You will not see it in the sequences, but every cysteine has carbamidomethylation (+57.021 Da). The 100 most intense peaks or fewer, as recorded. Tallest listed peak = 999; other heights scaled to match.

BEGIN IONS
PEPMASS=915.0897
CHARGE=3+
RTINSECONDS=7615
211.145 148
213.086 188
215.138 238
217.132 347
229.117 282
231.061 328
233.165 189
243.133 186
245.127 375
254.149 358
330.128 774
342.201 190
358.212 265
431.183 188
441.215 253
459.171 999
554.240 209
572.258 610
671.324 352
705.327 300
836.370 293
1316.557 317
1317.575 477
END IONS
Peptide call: DDVELVAVNDPFITTDYMTYM[Oxidation]FK [good, 90%]
Mods: oxidation on M21; Bonds covered: 9 of 22; Stretches of unproven order: A7-I13, T14-Y17, T19-Y20, M21-K23
Assigned peaks: b4 459.171 | b3 330.128 | b5 572.258 | internal-PF 245.127 | b6 671.324 | internal-PF-CO 217.132 | b2 231.061 | y10 1316.557 | y5 705.327 | y6 836.370 | internal-VE 229.117 | internal-PFI 358.212 | y3 441.215 | internal-IT 215.138 | b5-H2O 554.240 | internal-VEL 342.201 | internal-DP 213.086 | internal-EL 243.133

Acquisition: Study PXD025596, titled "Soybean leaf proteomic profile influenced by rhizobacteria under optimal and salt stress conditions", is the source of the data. The sample is from Glycine max. Conditions of this sample: material: leaf; setting: growth chamber, vermiculite; time: 28 days after planting. The peptides result from digestion with trypsin. The data come from Q Exactive HF.